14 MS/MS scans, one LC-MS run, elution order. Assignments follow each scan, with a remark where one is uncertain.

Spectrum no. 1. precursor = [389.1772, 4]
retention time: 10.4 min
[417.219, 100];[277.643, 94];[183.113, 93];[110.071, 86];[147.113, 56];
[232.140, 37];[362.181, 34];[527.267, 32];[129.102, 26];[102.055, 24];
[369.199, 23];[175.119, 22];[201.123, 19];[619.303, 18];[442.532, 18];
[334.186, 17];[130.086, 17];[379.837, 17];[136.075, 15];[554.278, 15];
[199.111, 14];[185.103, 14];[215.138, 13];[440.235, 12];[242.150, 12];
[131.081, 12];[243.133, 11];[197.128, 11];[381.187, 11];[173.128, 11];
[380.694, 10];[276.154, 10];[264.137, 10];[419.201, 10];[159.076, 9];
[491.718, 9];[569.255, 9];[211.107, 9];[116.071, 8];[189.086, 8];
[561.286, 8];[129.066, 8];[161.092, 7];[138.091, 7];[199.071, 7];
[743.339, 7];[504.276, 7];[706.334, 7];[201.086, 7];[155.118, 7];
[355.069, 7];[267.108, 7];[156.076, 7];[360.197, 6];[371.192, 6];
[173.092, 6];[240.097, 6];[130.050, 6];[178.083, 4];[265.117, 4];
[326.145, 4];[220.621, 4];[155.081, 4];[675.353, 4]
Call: Q[+0.9840]VSTHEQSESAHGR
Posterior probability: 0.90
Lower-ranked matches: QVSTHEQ[+0.9840]SESAHGR (0.05)
The doubt is over which residue is modified.
Fragment matches for the leading candidate:
m/z 110.071: Imm-H
m/z 232.140: y2
m/z 527.267: y5
m/z 102.055: a1
m/z 369.199: y3
m/z 175.119: y1
m/z 201.123: a2
m/z 442.532: y12+++
m/z 379.837: y10+++
m/z 185.103: y3++
m/z 440.235: y4
m/z 264.137: y5++
m/z 491.718: y9-H2O++
m/z 569.255: y10++
m/z 211.107: b2-H2O
m/z 743.339: y7
m/z 326.145: int(STH)
m/z 220.621: y4++

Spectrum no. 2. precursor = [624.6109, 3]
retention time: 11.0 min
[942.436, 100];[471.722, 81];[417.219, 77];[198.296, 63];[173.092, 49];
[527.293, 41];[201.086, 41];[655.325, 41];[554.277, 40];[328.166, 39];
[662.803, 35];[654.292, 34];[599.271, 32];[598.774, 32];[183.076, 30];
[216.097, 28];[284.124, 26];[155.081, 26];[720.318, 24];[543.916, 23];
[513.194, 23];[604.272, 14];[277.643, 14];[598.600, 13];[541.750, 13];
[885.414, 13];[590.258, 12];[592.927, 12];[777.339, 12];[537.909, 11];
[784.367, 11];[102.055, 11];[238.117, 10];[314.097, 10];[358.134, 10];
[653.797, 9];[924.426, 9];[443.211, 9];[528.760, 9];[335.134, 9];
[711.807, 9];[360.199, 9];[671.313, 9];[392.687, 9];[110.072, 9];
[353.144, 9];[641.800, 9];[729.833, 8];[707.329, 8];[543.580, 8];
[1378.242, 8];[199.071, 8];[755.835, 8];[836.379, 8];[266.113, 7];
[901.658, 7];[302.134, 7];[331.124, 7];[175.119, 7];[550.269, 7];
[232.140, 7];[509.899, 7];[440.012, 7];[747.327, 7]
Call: EATNDQ[+0.9840]NRGTETHGQGR
Posterior probability: 0.35
Lower-ranked matches: EATNDQNR[+0.9840]GTETHGQGR (0.30); EATNDQN[+0.9840]RGTETHGQGR (0.30)
The doubt is over which residue is modified.
Fragment matches for the leading candidate:
m/z 942.436: y9
m/z 471.722: y9++
m/z 417.219: y4
m/z 173.092: a2
m/z 201.086: b2
m/z 655.325: y6
m/z 554.277: y5
m/z 328.166: y6++
m/z 662.803: y12-NH3++
m/z 183.076: b2-H2O
m/z 216.097: int(TN)
m/z 284.124: b3-H2O
m/z 720.318: y13-NH3++
m/z 513.194: b5-H2O
m/z 277.643: y5++
m/z 885.414: y8
m/z 777.339: y14-NH3++
m/z 784.367: y7
m/z 102.055: a1
m/z 924.426: y9-H2O
m/z 443.211: y8++
m/z 360.199: y3
m/z 671.313: y12++
m/z 392.687: y7++
m/z 110.072: Imm-H
m/z 836.379: y15++
m/z 302.134: b3
m/z 331.124: int(TND)
m/z 175.119: y1
m/z 232.140: y2

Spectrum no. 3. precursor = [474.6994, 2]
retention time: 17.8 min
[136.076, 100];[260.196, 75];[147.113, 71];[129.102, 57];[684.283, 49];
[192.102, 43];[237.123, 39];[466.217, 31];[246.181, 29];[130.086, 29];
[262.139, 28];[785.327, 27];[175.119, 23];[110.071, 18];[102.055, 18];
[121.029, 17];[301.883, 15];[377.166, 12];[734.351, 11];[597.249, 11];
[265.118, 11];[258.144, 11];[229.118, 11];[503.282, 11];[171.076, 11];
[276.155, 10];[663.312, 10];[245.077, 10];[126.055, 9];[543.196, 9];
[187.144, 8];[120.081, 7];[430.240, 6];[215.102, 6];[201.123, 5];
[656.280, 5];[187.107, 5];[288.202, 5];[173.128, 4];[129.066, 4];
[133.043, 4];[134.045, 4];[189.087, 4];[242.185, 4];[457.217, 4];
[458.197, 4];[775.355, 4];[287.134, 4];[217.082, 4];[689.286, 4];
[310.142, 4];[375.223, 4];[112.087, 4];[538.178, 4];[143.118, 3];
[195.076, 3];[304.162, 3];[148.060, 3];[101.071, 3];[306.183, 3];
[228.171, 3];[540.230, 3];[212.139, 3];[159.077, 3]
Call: YTSGYDDK
Posterior probability: 0.99
Fragment matches:
m/z 136.076: Imm-Y
m/z 147.113: y1
m/z 129.102: y1-H2O
m/z 684.283: y6
m/z 237.123: a2
m/z 130.086: y1-NH3
m/z 262.139: y2
m/z 785.327: y7
m/z 377.166: y3
m/z 597.249: y5
m/z 265.118: b2
m/z 171.076: int(TS-H2O)
m/z 189.087: int(TS)
m/z 540.230: y4

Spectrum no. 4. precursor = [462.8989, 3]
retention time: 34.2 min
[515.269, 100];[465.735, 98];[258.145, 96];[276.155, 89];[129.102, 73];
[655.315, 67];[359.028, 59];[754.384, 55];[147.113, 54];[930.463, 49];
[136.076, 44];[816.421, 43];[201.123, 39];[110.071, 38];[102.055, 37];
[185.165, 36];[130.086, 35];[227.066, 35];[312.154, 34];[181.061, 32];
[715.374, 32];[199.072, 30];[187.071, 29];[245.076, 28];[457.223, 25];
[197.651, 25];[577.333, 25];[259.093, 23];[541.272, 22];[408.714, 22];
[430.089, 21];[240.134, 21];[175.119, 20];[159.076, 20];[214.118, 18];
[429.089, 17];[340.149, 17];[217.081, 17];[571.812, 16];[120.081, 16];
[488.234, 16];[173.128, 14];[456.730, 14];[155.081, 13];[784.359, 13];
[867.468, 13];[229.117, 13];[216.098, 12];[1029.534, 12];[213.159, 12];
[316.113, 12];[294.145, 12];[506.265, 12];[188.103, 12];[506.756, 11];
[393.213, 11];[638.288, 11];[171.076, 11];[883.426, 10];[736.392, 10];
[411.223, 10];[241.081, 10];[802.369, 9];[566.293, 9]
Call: EDIVNTARPDEK
Posterior probability: 0.99
Fragment matches:
m/z 515.269: y9++
m/z 465.735: y8++
m/z 258.145: y2-H2O
m/z 276.155: y2
m/z 129.102: y1-H2O
m/z 147.113: y1
m/z 930.463: y8
m/z 816.421: y7
m/z 201.123: int(DI-CO)
m/z 102.055: a1
m/z 185.165: int(IV-CO)
m/z 130.086: y1-NH3
m/z 227.066: b2-H2O
m/z 715.374: y6
m/z 245.076: b2
m/z 408.714: y7++
m/z 214.118: int(VN)
m/z 340.149: b3-H2O
m/z 217.081: a2
m/z 571.812: y10++
m/z 488.234: y4
m/z 456.730: y8-H2O++
m/z 229.117: int(DI)
m/z 216.098: int(NT)
m/z 1029.534: y9
m/z 213.159: int(IV)
m/z 506.265: y9-H2O++
m/z 188.103: int(NT-CO)
m/z 506.756: y9-NH3++

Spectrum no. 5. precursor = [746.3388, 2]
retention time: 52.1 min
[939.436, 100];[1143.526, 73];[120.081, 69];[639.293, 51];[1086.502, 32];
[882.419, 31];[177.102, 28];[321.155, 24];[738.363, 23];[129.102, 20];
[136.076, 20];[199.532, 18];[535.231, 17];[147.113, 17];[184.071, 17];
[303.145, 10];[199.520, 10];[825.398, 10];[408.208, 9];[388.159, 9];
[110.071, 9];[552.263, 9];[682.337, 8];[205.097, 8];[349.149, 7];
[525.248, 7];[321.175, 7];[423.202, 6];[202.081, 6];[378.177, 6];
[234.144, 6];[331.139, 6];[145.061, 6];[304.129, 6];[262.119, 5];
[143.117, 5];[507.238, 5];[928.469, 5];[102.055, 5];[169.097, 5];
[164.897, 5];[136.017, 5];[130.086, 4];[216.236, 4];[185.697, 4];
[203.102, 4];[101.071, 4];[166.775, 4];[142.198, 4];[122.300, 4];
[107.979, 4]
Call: GSGFGFGGSVSGSSSSK
Posterior probability: 0.99
Fragment matches:
m/z 939.436: y11
m/z 1143.526: y13
m/z 120.081: Imm-F
m/z 639.293: y7
m/z 1086.502: y12
m/z 882.419: y10
m/z 177.102: int(GF-CO)
m/z 321.155: a4
m/z 738.363: y8
m/z 129.102: y1-H2O
m/z 535.231: b6-H2O
m/z 147.113: y1
m/z 184.071: b3-H2O
m/z 825.398: y9
m/z 408.208: y4
m/z 388.159: b5-H2O
m/z 552.263: y6
m/z 205.097: int(GF)
m/z 349.149: b4
m/z 321.175: y3
m/z 202.081: b3
m/z 234.144: y2
m/z 331.139: b4-H2O
m/z 145.061: b2
m/z 262.119: int(GFG)
m/z 130.086: y1-NH3

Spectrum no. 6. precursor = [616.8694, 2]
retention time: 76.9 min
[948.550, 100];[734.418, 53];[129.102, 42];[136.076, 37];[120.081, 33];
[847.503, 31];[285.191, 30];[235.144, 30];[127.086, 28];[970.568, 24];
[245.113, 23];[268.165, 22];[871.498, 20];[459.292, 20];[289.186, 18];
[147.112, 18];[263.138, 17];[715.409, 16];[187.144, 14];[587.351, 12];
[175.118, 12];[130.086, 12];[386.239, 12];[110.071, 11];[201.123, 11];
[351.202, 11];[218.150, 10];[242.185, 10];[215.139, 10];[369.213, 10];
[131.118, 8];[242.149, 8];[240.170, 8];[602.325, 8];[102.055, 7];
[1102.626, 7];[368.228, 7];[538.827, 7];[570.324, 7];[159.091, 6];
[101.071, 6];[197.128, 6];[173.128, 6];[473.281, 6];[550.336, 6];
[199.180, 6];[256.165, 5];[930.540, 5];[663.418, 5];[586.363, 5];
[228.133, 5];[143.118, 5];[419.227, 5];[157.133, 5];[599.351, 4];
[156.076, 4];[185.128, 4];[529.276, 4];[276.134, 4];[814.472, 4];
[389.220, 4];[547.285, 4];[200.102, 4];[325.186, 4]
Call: [+43.0058]-IKTIFQGIAAK
Posterior probability: 0.99
Fragment matches:
m/z 948.550: y9
m/z 734.418: y7
m/z 129.102: a1
m/z 120.081: Imm-F
m/z 847.503: y8
m/z 285.191: b2
m/z 268.165: b2-NH3
m/z 459.292: y5
m/z 289.186: y3
m/z 147.112: y1
m/z 187.144: int(TI-CO)
m/z 587.351: y6
m/z 130.086: y1-NH3
m/z 386.239: b3
m/z 201.123: y2-NH3
m/z 218.150: y2
m/z 215.139: int(TI)
m/z 369.213: b3-NH3
m/z 242.149: int(GIA)
m/z 368.228: b3-H2O
m/z 538.827: y10++
m/z 570.324: y6-NH3
m/z 101.071: Imm-Q
m/z 197.128: int(TI-H2O)
m/z 256.165: int(IAA)
m/z 930.540: y9-H2O
m/z 157.133: int(IA-CO)
m/z 185.128: int(IA)
m/z 276.134: int(FQ)
m/z 389.220: int(IFQ)

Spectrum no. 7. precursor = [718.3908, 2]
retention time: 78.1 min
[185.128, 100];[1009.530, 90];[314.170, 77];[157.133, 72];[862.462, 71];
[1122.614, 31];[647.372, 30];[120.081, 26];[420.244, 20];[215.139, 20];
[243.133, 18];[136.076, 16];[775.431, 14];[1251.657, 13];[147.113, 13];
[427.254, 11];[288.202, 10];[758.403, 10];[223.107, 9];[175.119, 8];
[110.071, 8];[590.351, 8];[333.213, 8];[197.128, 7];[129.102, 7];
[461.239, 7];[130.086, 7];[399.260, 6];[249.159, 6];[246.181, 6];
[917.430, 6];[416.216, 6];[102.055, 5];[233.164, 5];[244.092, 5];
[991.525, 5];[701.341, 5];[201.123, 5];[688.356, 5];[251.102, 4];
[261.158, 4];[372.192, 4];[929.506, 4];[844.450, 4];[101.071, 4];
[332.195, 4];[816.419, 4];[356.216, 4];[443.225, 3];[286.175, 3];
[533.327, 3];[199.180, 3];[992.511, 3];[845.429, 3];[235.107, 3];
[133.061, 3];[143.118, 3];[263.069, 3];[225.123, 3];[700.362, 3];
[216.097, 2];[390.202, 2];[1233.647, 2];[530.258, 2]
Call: ALQ[+0.9840]IFSQGGISSVK
Posterior probability: 0.99
Fragment matches:
m/z 185.128: b2
m/z 1009.530: y10
m/z 314.170: b3
m/z 157.133: a2
m/z 862.462: y9
m/z 1122.614: y11
m/z 647.372: y7
m/z 120.081: Imm-F
m/z 420.244: y4
m/z 215.139: int(LQ[+0.9840]-CO)
m/z 243.133: int(LQ[+0.9840])
m/z 775.431: y8
m/z 1251.657: y12
m/z 147.113: y1
m/z 427.254: b4
m/z 758.403: y8-NH3
m/z 590.351: y6
m/z 333.213: y3
m/z 129.102: y1-H2O
m/z 130.086: y1-NH3
m/z 399.260: a4
m/z 246.181: y2
m/z 233.164: int(IF-CO)
m/z 991.525: y10-H2O
m/z 201.123: int(IS)
m/z 261.158: int(IF)
m/z 844.450: y9-H2O
m/z 101.071: Imm-Q
m/z 356.216: int(LQ[+0.9840]I)
m/z 286.175: a3
m/z 533.327: y5
m/z 992.511: y10-NH3
m/z 845.429: y9-NH3
m/z 235.107: int(FS)
m/z 216.097: int(SQ)
m/z 390.202: int(Q[+0.9840]IF)
m/z 1233.647: y12-H2O

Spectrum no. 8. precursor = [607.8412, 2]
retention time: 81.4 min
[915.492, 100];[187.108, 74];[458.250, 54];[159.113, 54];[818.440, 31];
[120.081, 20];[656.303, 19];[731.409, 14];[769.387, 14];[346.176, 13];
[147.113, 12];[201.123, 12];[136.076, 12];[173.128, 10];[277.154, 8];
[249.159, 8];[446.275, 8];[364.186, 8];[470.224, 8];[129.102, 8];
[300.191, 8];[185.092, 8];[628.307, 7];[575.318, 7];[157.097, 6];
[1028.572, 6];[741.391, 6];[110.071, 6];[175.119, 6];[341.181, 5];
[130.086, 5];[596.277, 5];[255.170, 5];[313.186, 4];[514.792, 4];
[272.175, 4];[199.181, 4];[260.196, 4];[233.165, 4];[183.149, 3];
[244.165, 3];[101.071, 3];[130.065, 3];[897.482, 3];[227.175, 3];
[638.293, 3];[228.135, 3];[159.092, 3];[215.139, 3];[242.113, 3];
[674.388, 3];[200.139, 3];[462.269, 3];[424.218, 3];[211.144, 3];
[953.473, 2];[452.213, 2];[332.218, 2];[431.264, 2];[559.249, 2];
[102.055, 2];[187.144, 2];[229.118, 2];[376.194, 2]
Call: SVIPSGVEWIK
Posterior probability: 0.99
Fragment matches:
m/z 915.492: y8
m/z 187.108: b2
m/z 458.250: y8++
m/z 159.113: a2
m/z 818.440: y7
m/z 656.303: int(PSGVEW)
m/z 731.409: y6
m/z 147.113: y1
m/z 201.123: int(VE-CO)
m/z 446.275: y3
m/z 470.224: int(PSGVE)
m/z 129.102: y1-H2O
m/z 300.191: b3
m/z 185.092: int(PS)
m/z 575.318: y4
m/z 157.097: int(GV)
m/z 1028.572: y9
m/z 341.181: int(PSGV)
m/z 130.086: y1-NH3
m/z 514.792: y9++
m/z 260.196: y2
m/z 183.149: int(IP-CO)
m/z 897.482: y8-H2O
m/z 159.092: Imm-W
m/z 242.113: int(PSG)
m/z 674.388: y5
m/z 211.144: int(IP)
m/z 102.055: Imm-E
m/z 229.118: int(VE)

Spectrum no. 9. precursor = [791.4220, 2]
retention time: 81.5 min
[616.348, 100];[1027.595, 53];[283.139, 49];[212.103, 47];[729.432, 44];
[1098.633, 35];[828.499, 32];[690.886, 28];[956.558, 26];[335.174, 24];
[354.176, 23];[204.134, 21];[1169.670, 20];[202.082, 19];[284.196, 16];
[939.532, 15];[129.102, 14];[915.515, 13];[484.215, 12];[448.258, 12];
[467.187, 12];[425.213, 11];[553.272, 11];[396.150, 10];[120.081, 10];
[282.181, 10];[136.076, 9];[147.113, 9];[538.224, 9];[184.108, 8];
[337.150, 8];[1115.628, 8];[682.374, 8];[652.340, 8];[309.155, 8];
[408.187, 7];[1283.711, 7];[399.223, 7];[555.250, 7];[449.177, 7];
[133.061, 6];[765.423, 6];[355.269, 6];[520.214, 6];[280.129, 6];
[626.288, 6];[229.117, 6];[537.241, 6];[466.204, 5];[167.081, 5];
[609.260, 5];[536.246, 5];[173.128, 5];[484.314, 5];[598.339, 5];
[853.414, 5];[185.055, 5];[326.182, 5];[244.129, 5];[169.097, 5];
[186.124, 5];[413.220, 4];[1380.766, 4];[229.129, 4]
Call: SNPNAAAQVLPALMGK
Posterior probability: 0.99
Fragment matches:
m/z 616.348: y6
m/z 1027.595: y10
m/z 283.139: int(PNA)
m/z 212.103: int(NP)
m/z 729.432: y7
m/z 1098.633: y11
m/z 828.499: y8
m/z 690.886: y14++
m/z 956.558: y9
m/z 335.174: y3
m/z 354.176: int(PNAA)
m/z 204.134: y2
m/z 1169.670: y12
m/z 202.082: b2
m/z 939.532: y9-NH3
m/z 129.102: y1-H2O
m/z 484.215: b5
m/z 448.258: y4
m/z 467.187: b5-NH3
m/z 425.213: int(PNAAA)
m/z 553.272: int(PNAAAQ)
m/z 396.150: b4-NH3
m/z 282.181: int(LPA)
m/z 147.113: y1
m/z 538.224: b6-NH3
m/z 184.108: int(NP-CO)
m/z 682.374: y14-NH3++
m/z 1283.711: y13
m/z 555.250: b6
m/z 626.288: b7
m/z 537.241: b6-H2O
m/z 466.204: b5-H2O
m/z 609.260: b7-NH3
m/z 853.414: b9
m/z 185.055: b2-NH3
m/z 169.097: int(PA)
m/z 186.124: y2-H2O
m/z 413.220: int(PALM)
m/z 1380.766: y14

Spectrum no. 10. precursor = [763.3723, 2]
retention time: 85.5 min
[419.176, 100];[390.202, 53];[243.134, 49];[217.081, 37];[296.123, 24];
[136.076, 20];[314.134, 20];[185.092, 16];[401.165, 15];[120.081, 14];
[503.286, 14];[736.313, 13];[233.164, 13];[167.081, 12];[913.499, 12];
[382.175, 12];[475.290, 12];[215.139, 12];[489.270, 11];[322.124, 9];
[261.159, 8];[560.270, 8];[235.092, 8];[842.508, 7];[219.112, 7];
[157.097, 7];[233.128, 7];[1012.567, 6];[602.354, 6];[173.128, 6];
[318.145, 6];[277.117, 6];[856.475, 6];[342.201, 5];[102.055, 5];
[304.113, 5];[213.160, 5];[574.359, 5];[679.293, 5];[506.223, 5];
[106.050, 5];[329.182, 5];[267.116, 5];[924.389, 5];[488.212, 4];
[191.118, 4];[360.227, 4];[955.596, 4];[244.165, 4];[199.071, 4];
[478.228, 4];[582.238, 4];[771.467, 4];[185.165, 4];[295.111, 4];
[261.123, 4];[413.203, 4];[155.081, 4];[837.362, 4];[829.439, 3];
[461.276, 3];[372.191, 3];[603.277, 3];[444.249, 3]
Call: LEFIVSTGPYPSES
Posterior probability: 0.99
Fragment matches:
m/z 419.176: y4
m/z 390.202: b3
m/z 243.134: b2
m/z 217.081: y2-H2O
m/z 296.123: int(PSE-H2O)
m/z 136.076: Imm-Y
m/z 314.134: int(PSE)
m/z 185.092: int(PS)
m/z 401.165: y4-H2O
m/z 120.081: Imm-F
m/z 503.286: b4
m/z 736.313: y7
m/z 233.164: int(FI-CO)
m/z 167.081: int(PS-H2O)
m/z 475.290: a4
m/z 215.139: a2
m/z 489.270: int(EFIV)
m/z 322.124: y3
m/z 261.159: int(FI)
m/z 235.092: y2
m/z 157.097: int(PS-CO)
m/z 233.128: int(PY-CO)
m/z 602.354: b5
m/z 318.145: int(GPY)
m/z 277.117: int(EF)
m/z 102.055: Imm-E
m/z 304.113: y3-H2O
m/z 213.160: int(IV)
m/z 574.359: a5
m/z 679.293: y6
m/z 106.050: y1
m/z 924.389: y9
m/z 360.227: int(FIV)
m/z 582.238: y5
m/z 185.165: int(IV-CO)
m/z 261.123: int(PY)
m/z 155.081: int(GP)
m/z 837.362: y8
m/z 829.439: b8-H2O
m/z 372.191: b3-H2O

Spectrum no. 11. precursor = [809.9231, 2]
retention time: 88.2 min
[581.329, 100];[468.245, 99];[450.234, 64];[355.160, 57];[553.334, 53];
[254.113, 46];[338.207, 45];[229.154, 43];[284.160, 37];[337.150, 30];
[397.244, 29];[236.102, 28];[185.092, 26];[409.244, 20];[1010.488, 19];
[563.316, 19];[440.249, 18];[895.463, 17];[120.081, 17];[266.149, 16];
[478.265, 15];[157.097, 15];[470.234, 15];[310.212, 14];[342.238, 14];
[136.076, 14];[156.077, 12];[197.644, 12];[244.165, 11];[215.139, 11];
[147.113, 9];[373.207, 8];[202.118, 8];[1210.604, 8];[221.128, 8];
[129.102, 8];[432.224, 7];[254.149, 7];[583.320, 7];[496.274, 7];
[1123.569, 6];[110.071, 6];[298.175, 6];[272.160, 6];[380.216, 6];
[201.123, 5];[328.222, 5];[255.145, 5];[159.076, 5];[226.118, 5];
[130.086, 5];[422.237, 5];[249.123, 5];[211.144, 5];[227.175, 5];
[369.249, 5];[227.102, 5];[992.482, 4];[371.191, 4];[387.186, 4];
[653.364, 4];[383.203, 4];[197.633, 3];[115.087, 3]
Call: [-17.0265]-QLIASLDSPQLSQVH
Posterior probability: 0.99
Fragment matches:
m/z 338.207: b3
m/z 409.244: b4
m/z 1010.488: y9
m/z 895.463: y8
m/z 478.265: b5-H2O
m/z 470.234: y4
m/z 310.212: a3
m/z 156.077: y1
m/z 1210.604: y11
m/z 583.320: y5
m/z 496.274: b5
m/z 1123.569: y10
m/z 110.071: Imm-H
m/z 255.145: y2
m/z 992.482: y9-H2O
m/z 383.203: y3

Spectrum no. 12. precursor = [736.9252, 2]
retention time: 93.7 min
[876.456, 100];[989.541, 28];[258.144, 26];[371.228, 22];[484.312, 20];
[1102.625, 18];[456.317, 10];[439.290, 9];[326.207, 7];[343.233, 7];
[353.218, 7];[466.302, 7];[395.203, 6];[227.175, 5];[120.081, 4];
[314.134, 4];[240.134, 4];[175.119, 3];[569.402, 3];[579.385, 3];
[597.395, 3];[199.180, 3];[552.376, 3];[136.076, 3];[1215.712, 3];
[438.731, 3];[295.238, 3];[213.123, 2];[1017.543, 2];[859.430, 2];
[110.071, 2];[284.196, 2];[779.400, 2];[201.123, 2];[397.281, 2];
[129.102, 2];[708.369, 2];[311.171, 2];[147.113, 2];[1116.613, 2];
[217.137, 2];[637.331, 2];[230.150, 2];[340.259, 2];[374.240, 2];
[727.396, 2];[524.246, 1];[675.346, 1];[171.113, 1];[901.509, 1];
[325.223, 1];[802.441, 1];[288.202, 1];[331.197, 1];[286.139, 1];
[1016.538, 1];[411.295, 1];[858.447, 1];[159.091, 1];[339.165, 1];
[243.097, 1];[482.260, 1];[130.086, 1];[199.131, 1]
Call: SGLLLLPAALEGYR
Posterior probability: 0.99
Fragment matches:
m/z 876.456: y8
m/z 989.541: y9
m/z 258.144: b3
m/z 371.228: b4
m/z 484.312: b5
m/z 1102.625: y10
m/z 456.317: a5
m/z 343.233: a4
m/z 353.218: b4-H2O
m/z 466.302: b5-H2O
m/z 395.203: y3
m/z 227.175: int(LL)
m/z 240.134: b3-H2O
m/z 175.119: y1
m/z 569.402: a6
m/z 579.385: b6-H2O
m/z 597.395: b6
m/z 199.180: int(LL-CO)
m/z 136.076: Imm-Y
m/z 1215.712: y11
m/z 438.731: y8++
m/z 859.430: y8-NH3
m/z 284.196: int(GLL)
m/z 779.400: y7
m/z 397.281: int(GLLL)
m/z 708.369: y6
m/z 637.331: y5
m/z 230.150: a3
m/z 340.259: int(LLL)
m/z 524.246: y4
m/z 171.113: int(GL)
m/z 858.447: y8-H2O
m/z 482.260: int(PAALE)

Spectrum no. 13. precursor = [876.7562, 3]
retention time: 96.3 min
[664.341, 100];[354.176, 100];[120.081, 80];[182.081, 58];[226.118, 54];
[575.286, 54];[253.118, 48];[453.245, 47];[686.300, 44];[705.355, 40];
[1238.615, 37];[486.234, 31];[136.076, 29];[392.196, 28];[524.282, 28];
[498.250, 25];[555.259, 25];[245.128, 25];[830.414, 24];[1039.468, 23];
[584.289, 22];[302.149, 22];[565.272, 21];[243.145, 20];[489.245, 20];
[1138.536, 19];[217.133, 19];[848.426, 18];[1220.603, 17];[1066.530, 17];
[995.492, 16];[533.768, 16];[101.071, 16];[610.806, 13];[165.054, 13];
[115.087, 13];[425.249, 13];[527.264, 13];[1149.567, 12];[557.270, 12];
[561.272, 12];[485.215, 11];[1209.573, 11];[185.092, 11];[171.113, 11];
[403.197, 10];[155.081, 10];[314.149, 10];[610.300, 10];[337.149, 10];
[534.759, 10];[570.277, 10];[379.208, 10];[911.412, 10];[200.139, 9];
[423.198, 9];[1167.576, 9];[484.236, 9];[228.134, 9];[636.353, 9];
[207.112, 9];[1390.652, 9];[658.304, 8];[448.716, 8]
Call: IQHADVPSFATAPFFYMPQQVAY
Posterior probability: 0.99
Fragment matches:
m/z 664.341: b6
m/z 354.176: int(PQQ)
m/z 120.081: Imm-F
m/z 182.081: y1
m/z 226.118: int(PQ)
m/z 575.286: b11-H2O++
m/z 253.118: y2
m/z 453.245: int(PQQV)
m/z 686.300: int(PFFYM)
m/z 705.355: y6
m/z 1238.615: b12
m/z 136.076: Imm-Y
m/z 392.196: int(PFF)
m/z 524.282: int(PQQVA)
m/z 498.250: b9++
m/z 555.259: int(PFFY)
m/z 245.128: int(PF)
m/z 830.414: b8-H2O
m/z 584.289: b11++
m/z 565.272: b5
m/z 489.245: b9-H2O++
m/z 217.133: int(PF-CO)
m/z 848.426: b8
m/z 1220.603: b12-H2O
m/z 1066.530: b10
m/z 995.492: b9
m/z 533.768: b10++
m/z 101.071: Imm-Q
m/z 610.806: b12-H2O++
m/z 1149.567: b11-H2O
m/z 485.215: int(MPQQ)
m/z 185.092: int(PS)
m/z 171.113: int(VA)
m/z 403.197: int(PSFA)
m/z 379.208: b3
m/z 200.139: int(QV-CO)
m/z 423.198: int(HADV)
m/z 1167.576: b11
m/z 228.134: int(QV)
m/z 1390.652: y11

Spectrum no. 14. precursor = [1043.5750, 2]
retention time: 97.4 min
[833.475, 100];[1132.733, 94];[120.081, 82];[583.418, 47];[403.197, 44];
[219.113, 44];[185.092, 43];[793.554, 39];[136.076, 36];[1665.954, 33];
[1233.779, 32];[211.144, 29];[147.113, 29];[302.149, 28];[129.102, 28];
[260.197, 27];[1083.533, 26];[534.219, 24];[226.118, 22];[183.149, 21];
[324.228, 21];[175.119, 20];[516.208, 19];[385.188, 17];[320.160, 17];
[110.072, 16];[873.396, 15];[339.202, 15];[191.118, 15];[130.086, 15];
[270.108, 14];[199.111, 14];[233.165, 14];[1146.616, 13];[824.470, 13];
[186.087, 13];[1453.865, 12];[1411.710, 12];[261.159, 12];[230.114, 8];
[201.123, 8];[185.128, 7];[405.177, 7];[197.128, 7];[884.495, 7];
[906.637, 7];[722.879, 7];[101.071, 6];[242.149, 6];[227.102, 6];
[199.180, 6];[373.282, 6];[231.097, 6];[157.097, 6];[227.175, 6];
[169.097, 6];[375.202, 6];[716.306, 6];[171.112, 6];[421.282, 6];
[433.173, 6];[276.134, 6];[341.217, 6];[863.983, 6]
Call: FATTPDGYTPELPLPLIIK
Posterior probability: 0.99
Fragment matches:
m/z 833.475: y15++
m/z 1132.733: y10
m/z 120.081: Imm-F
m/z 583.418: y5
m/z 403.197: b4-H2O
m/z 219.113: b2
m/z 793.554: y7
m/z 136.076: Imm-Y
m/z 1665.954: y15
m/z 1233.779: y11
m/z 211.144: int(LP)
m/z 147.113: y1
m/z 302.149: b3-H2O
m/z 129.102: y1-H2O
m/z 260.197: y2
m/z 534.219: int(PDGYT)
m/z 183.149: int(LP-CO)
m/z 324.228: int(LPL)
m/z 320.160: b3
m/z 191.118: a2
m/z 130.086: y1-NH3
m/z 270.108: int(PDG)
m/z 824.470: y15-H2O++
m/z 1453.865: y13
m/z 906.637: y8
m/z 227.102: int(PE)
m/z 199.180: int(LI-CO)
m/z 373.282: y3
m/z 227.175: int(LI)
m/z 421.282: int(LPLP)
m/z 433.173: int(PDGY)

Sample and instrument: The analysed material came from Homo sapiens. Experimental condition: material: saliva; clinical group: healthy; fraction: 8. Peptide fragmentation: HCD.